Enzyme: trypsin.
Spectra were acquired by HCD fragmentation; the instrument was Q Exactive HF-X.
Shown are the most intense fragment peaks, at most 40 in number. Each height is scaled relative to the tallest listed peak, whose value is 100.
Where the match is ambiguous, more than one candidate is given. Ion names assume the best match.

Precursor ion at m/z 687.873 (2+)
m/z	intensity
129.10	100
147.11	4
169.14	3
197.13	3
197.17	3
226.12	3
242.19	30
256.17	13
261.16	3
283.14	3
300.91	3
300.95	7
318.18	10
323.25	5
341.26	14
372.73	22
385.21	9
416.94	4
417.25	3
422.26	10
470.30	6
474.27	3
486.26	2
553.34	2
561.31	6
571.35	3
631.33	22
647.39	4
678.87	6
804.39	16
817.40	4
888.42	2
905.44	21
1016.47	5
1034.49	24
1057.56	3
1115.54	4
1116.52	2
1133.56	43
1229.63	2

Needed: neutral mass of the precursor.
Take the m/z, subtract 1.00728, multiply what remains by 2, and you get 1373.731 Da.

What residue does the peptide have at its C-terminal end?
K = lysine.

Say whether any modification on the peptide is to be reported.
Yes, it carries deamidation on N6.

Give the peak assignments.
mz,ion
147.11,y(1)
261.16,y(2)
318.18,y(3)
417.25,y(4)
474.27,y(5)
804.39,y(9)
905.44,y(10)
1034.49,y(11)
1133.56,y(12)
631.33,y(13)^2
242.19,b(2)
341.26,b(3)
470.30,b(4)
571.35,b(5)
1057.56,b(11)
129.10,y(1)-H2O
888.42,y(10)-NH3
1016.47,y(11)-H2O
1115.54,y(12)-H2O
1116.52,y(12)-NH3
323.25,b(3)-H2O
553.34,b(5)-H2O
678.87,precursor-H2O^2

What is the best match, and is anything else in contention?
IKVETN(deam)GASGVGNK
Confidence: very likely, 85%
Also possible: something else (long shot, 15%)

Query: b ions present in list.
b2, b3, b4, b5 and b11.

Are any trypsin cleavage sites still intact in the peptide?
Missed cleavages: 1; C-terminal to K2.